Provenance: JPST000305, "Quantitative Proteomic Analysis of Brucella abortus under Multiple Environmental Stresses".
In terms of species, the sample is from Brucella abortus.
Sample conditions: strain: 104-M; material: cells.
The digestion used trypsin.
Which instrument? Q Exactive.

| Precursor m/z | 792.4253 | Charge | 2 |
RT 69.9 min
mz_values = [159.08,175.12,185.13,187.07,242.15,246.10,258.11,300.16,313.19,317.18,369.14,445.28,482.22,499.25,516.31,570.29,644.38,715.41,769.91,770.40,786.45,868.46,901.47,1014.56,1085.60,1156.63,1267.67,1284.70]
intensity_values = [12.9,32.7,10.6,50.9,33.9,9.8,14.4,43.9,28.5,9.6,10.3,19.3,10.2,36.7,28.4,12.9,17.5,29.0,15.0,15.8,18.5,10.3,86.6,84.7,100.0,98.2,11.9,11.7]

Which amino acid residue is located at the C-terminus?
Lysine, i.e. K.

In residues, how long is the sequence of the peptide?
Number of residues: 16.

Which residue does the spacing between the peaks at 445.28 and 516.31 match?
Gap of 71.03 observed, consistent with residue mass 71.04 for alanine (A).

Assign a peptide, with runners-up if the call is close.
DALQAALDAAQANLAK (confidence 0.99)

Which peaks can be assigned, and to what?
1085.60 is y11; 1156.63 is y12; 901.47 is y9; 1014.56 is y10; 187.07 is b2; 300.16 is b3; 499.25 is b5; 242.15 is int LQ; 715.41 is y7; 313.19 is int ALQ; 516.31 is y5; 445.28 is y4; 786.45 is y8; 644.38 is y6; 258.11 is int DAA; 570.29 is b6; 159.08 is a2; 1267.67 is y13-NH3; 1284.70 is y13; 185.13 is int AL; 482.22 is b5-NH3